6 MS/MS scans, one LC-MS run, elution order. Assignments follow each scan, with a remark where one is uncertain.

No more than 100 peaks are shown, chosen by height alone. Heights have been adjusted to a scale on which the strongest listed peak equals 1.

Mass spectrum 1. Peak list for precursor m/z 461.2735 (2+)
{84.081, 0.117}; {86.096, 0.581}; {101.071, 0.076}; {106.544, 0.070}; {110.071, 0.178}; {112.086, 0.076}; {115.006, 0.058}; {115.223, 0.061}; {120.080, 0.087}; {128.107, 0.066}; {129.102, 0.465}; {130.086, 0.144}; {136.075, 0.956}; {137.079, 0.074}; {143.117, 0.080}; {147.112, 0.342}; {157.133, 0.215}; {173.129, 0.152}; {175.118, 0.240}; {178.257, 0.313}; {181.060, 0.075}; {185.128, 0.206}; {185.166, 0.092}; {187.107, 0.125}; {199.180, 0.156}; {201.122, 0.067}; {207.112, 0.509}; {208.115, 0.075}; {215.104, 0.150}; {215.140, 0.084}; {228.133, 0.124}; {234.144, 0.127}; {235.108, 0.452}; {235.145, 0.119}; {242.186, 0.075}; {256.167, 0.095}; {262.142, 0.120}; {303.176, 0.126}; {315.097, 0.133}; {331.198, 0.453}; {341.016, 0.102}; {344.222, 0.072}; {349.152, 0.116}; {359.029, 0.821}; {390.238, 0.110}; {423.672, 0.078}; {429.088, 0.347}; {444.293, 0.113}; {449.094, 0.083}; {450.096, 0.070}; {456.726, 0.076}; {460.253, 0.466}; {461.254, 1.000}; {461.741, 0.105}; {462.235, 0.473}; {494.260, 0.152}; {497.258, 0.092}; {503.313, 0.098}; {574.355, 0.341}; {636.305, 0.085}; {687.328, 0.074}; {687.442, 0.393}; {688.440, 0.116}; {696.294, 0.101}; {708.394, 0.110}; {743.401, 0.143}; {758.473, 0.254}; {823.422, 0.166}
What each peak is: [(147.112, "y1 +K"), (262.142, "y2 +D"), (390.238, "y3 +K"), (503.313, "y4 +L"), (574.355, "y5 +A"), (687.442, "y6 +L"), (344.222, "y6^2"), (758.473, "y7 +A"), (235.108, "b2 +YA"), (129.102, "y1-18"), (130.086, "y1-17"), (207.112, "a2"), (256.167, "internal ALA"), (84.081, "Imm-K-17"), (86.096, "Imm-L/I"), (136.075, "Imm-Y"), (137.079, "Imm-Y M+1"), (208.115, "a2 M+1"), (688.440, "y6 M+1")]
Sequence: YALALKDK
Confidence in the match: near certain
Alternative assignments: none found
Observed mass: 920.532 Da

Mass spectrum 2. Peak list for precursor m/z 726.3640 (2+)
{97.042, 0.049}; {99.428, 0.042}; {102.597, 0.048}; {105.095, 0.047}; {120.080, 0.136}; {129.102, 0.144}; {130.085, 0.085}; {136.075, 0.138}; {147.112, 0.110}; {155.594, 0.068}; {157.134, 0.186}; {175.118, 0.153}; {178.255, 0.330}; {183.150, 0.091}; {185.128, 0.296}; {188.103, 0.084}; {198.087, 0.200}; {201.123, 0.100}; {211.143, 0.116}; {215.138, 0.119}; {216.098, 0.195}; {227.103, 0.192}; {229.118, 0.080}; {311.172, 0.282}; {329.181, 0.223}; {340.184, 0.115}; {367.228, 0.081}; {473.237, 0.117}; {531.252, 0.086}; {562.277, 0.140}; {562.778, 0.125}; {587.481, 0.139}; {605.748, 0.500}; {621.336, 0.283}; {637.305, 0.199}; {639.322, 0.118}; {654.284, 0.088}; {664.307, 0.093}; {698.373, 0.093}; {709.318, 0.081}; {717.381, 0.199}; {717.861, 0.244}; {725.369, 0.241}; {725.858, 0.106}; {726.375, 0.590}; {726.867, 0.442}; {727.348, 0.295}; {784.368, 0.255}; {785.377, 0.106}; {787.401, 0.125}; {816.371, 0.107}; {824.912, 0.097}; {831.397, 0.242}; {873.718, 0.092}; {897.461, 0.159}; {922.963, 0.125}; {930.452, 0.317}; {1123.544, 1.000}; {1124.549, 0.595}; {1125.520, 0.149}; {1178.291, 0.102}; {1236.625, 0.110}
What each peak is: [(147.112, "y1 +K"), (637.305, "y6"), (784.368, "y7 +F"), (897.461, "y8 +L"), (1123.544, "y10 +PE"), (562.277, "y10^2"), (1236.625, "y11 +I"), (216.098, "b2 +QS"), (329.181, "b3 +I"), (129.102, "y1-18"), (130.085, "y1-17"), (198.087, "b2-18"), (311.172, "b3-18"), (188.103, "a2"), (717.861, "parent-17^2"), (340.184, "internal IPE"), (120.080, "Imm-F"), (562.778, "y10^2 M+1"), (785.377, "y7 M+1"), (1124.549, "y10 M+1")]
Sequence: QSIPELFSGAC[+71.0371]TK
Confidence in the match: very likely
Alternative assignments: none found
Observed mass: 1450.713 Da

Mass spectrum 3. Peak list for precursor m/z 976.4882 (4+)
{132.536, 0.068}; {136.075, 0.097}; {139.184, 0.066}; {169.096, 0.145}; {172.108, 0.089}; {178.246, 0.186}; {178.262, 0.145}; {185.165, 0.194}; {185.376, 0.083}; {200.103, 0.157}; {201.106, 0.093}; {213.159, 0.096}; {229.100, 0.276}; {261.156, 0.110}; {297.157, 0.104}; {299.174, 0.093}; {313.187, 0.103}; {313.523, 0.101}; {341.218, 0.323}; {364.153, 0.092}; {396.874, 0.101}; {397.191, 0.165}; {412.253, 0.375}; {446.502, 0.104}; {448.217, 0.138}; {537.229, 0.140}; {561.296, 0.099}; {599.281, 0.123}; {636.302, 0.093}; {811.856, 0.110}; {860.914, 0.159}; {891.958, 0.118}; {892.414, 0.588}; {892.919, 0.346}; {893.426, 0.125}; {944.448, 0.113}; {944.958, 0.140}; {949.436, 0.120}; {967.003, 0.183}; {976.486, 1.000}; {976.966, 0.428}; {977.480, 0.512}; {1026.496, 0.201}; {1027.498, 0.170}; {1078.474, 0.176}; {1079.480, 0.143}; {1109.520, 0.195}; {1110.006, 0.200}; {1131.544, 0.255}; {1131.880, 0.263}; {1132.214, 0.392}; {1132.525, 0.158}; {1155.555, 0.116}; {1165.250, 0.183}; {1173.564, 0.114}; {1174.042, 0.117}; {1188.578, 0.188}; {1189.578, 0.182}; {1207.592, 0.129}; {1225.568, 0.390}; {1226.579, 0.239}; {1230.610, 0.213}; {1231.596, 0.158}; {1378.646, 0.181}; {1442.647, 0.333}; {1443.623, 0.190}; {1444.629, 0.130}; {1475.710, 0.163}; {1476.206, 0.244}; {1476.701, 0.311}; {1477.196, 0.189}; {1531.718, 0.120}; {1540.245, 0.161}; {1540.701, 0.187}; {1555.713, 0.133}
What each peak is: [(448.217, "y4"), (561.296, "y5 +I"), (949.436, "y8 +EMQ"), (1078.474, "y9 +E"), (1225.568, "y10 +F"), (1109.520, "y19^2"), (1173.564, "y20^2 +K"), (1475.710, "y26^2"), (1131.544, "y31^3"), (213.159, "b2 +VI"), (341.218, "b3 +Q"), (412.253, "b4 +A"), (185.165, "a2"), (976.486, "parent^4"), (313.187, "internal IQA"), (1079.480, "y9 M+1"), (1131.880, "y31^3 M+1"), (1132.214, "y31^3 M+2"), (1226.579, "y10 M+1"), (1476.206, "y26^2 M+1"), (1476.701, "y26^2 M+2"), (1477.196, "y26^2 M+3")]
Sequence: VIQAVGGSIQSTTSDIKPEHLGTC[+71.0371]ALFEEMQIGSER
Confidence in the match: very likely
Alternative assignments: none found
Observed mass: 3901.924 Da

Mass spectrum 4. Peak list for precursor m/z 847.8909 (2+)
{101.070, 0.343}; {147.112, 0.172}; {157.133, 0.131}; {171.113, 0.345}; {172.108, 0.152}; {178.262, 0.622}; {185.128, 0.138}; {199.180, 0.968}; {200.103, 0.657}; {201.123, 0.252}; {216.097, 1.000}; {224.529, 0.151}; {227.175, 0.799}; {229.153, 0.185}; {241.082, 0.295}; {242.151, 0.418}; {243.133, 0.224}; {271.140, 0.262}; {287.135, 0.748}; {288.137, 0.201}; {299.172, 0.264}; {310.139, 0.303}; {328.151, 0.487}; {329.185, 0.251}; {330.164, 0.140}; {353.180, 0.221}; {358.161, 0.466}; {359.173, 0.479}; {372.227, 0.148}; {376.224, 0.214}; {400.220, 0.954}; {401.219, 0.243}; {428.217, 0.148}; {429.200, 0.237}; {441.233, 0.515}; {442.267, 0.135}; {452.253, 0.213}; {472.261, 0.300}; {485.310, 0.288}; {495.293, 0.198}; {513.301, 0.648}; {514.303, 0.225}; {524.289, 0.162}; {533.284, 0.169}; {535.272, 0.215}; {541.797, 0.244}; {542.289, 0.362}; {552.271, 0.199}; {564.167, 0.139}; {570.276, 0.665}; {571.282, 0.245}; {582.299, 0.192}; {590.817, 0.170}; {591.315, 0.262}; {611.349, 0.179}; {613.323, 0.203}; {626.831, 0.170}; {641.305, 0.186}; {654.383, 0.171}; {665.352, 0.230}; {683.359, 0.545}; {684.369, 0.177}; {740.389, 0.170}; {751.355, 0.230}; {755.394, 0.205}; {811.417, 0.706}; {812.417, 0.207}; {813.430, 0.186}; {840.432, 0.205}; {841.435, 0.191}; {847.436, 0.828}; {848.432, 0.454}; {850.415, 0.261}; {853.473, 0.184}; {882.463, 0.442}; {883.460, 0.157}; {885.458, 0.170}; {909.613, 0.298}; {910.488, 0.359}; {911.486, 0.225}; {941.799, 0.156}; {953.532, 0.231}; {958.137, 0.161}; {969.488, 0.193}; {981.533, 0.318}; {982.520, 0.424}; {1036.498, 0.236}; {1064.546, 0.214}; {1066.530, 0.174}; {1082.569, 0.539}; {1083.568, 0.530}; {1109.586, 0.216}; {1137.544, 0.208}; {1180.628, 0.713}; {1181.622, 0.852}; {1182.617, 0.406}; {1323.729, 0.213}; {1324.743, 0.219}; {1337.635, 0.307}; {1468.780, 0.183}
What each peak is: [(147.112, "y1 +K"), (535.272, "y4 +WMA"), (751.355, "y6 +DT"), (850.415, "y7 +V"), (1036.498, "y8 +W"), (1137.544, "y9 +T"), (1337.635, "y11 +AE"), (358.161, "b3 +(ac)-SEV"), (429.200, "b4 +A"), (201.123, "y2-17"), (241.082, "b2-18"), (330.164, "a3")]
Sequence: (ac)-SEVAETWVDTWMAK
Confidence in the match: very likely
Alternative assignments: none found
Observed mass: 1693.767 Da

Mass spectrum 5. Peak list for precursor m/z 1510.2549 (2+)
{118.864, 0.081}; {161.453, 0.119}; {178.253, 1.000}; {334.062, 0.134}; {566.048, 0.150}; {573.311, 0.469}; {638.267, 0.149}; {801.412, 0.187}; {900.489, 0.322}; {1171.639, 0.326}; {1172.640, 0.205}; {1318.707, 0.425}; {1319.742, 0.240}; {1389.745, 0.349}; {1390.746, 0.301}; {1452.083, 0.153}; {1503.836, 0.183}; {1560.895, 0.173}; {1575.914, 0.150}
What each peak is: [(573.311, "y5"), (801.412, "y7 +LD"), (900.489, "y8 +V"), (1171.639, "y11 +GTL"), (1318.707, "y12 +F"), (1389.745, "y13 +A"), (1172.640, "y11 M+1"), (1390.746, "y13 M+1")]
Sequence: SIETGEGIDWATGEALAFGTLVLDGQNVR
Confidence in the match: toss-up
Alternative assignments: none found
Observed mass: 3018.495 Da

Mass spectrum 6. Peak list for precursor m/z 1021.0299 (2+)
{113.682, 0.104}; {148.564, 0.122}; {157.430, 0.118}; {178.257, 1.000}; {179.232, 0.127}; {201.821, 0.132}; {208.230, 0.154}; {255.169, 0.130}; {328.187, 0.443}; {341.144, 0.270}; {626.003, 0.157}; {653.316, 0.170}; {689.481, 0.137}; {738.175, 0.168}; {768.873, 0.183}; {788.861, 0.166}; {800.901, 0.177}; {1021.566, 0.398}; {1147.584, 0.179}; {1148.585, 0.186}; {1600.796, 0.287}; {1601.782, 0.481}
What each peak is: [(1147.584, "y9"), (1600.796, "y13"), (800.901, "y13^2"), (328.187, "b3 +VDL"), (341.144, "internal PQD"), (1148.585, "y9 M+1")]
Sequence: VDLLPQDLYYDLAEFVK
Confidence in the match: toss-up
Alternative assignments: none found
Observed mass: 2040.045 Da

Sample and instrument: Digest: trypsin. Method used for fragmentation: HCD.